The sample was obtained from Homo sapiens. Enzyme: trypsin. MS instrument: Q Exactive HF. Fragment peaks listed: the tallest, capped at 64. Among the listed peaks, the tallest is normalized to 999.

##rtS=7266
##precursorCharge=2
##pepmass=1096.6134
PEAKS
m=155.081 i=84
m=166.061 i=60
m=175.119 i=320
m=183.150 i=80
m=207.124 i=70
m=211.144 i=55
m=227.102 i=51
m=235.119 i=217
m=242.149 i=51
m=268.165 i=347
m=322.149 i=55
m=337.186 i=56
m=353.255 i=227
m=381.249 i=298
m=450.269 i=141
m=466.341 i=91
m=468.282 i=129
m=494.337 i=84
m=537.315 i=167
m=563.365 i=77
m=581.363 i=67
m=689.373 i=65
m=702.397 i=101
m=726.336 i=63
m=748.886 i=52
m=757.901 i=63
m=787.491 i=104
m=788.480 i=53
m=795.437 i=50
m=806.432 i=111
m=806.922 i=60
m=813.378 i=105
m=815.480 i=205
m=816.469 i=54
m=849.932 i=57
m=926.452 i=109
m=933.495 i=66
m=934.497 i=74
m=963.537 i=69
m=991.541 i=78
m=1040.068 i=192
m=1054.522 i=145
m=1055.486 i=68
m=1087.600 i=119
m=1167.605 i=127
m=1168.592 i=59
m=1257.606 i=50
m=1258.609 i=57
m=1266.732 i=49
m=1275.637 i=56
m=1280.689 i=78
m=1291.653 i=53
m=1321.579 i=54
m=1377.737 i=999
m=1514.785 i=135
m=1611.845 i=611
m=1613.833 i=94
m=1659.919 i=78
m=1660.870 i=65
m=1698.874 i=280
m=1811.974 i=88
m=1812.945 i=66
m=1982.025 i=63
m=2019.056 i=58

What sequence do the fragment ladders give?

Since the precursor at m/z 1096.6134 has charge 2+, its neutral mass is 2191.212 Da.

y series (read from the C-terminus; start 19.018, water plus a proton):
y1 175.119: +156.101 = R
y? 726.336: +551.217 = unidentified residues
y? 813.378: +87.042 = S
y? 926.452: +113.074 = L/I
y? 1054.522: +128.070 = Q
y? 1167.605: +113.083 = L/I
y? 1280.689: +113.084 = L/I
y? 1377.737: +97.048 = P
y? 1514.785: +137.048 = H
y? 1611.845: +97.060 = P
y? 1698.874: +87.029 = S
y? 1811.974: +113.100 = L/I
Last y ion to whole peptide (MH+): 380.25 = unidentified residues

b ladder, read from the N-terminal end, beginning with a proton (1.007):
b2 211.144: +210.137 = a gap (could be L/I + P, in either order)
b3 268.165: +57.021 = G
b4 381.249: +113.084 = L/I
b5 494.337: +113.088 = L/I
b6 581.363: +87.026 = S
b8 815.480: +234.117 = a gap (could be A + Y, or F + S, or H + P, in either order)

That gives [210.137]GLLSPHPLLQLS[551.217]R; these steps do not settle the rest. L stands for leucine or isoleucine, which have the same mass.

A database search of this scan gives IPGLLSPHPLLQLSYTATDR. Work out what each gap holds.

210.137 Da is IP, whose residues add up to 210.137.
551.217 Da is YTATD, whose residues add up to 551.223.
Total: 2191.200 Da calculated, 2191.212 Da from the precursor.

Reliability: 99%
Marked peaks: int PG (155.081), y1 (175.119), a2 (183.150), int PH-CO (207.124), b2 (211.144), int PH (235.119), int LQ (242.149), b3 (268.165), int SPH (322.149), a4 (353.255), b4 (381.249), a5 (466.341), int PGLLS (468.282), b5 (494.337), b6-H2O (563.365), b6 (581.363), y12^2 (689.373), y6 (726.336), y13-H2O^2 (748.886), y13^2 (757.901), y14^2 (806.432), y7 (813.378), b8 (815.480), y15^2 (849.932), y8 (926.452), y18^2 (991.541), y19^2 (1040.068), y9 (1054.522), precursor-H2O^2 (1087.600), y10 (1167.605), b12 (1266.732), y11 (1280.689), y12 (1377.737), y13 (1514.785), y14 (1611.845), y15 (1698.874), y16 (1811.974)